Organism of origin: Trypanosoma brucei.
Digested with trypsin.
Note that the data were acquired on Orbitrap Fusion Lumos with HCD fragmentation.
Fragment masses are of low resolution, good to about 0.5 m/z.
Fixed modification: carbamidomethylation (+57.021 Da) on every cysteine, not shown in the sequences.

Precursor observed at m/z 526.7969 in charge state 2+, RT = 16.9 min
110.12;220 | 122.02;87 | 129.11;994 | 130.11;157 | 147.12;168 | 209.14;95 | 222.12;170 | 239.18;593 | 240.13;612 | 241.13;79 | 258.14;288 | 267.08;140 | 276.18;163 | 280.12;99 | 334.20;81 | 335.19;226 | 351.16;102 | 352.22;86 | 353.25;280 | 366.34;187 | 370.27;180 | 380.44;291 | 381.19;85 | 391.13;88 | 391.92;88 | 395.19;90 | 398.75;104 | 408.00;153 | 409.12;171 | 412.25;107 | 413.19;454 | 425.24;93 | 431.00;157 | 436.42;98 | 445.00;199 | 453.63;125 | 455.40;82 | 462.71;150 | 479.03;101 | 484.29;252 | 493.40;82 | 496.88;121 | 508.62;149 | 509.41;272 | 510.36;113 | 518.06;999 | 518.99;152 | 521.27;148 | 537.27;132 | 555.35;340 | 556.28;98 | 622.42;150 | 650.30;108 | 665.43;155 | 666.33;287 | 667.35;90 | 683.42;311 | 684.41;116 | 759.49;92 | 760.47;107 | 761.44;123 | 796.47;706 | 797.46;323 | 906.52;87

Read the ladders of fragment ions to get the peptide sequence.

From precursor m/z 526.7969 and charge 2+, the neutral mass comes to 1051.579 Da.

Series: y; read from: C-terminus; start: water plus a proton (19.018):
y1 147.12: +128.10 = K/Q
y2 276.18: +129.06 = E
y3 413.19: +137.01 = H
y4 484.29: +71.10 = A
y5 555.35: +71.06 = A
y6 683.42: +128.07 = K/Q
y7 796.47: +113.05 = L/I
Interval from the last y ion to the full peptide (MH+): 256.12 = perhaps K/Q + K/Q

Series: b; read from: N-terminus; start: a proton (1.007):
b(n) 370.27: +369.26 = a gap of unknown composition
b(n) 906.52: +536.25 = a gap of unknown composition
From the end of the b ladder to the whole peptide (MH+, less water): 128.06 = K/Q

So far the sequence reads (256.12 Da)L(K/Q)AAHE(K/Q), with masses in place of the unread parts. Read L as L or I.

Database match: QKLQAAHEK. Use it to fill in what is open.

256.12 = QK (calculated 256.154)
The whole peptide comes to 1051.577 Da, against 1051.579 measured.

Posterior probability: 99%
Labelled peaks: 518.06 is prec-H2O++, 129.11 is y1-H2O, 796.47 is y7, 240.13 is b2-NH3, 239.18 is b2-H2O, 413.19 is y3, 555.35 is y5, 797.46 is y7 iso1, 683.42 is y6, 258.14 is y2-H2O, 666.33 is y6-NH3, 353.25 is b3-NH3, 484.29 is y4, 110.12 is imm H, 370.27 is b3, 147.12 is y1, 276.18 is y2, 622.42 is b6-H2O, 537.27 is y5-H2O, 684.41 is y6 iso1, 760.47 is b7-NH3, 398.75 is y7++, 556.28 is y5 iso1, 759.49 is b7-H2O, 395.19 is y3-H2O, 667.35 is y6-NH3 iso1, 906.52 is b8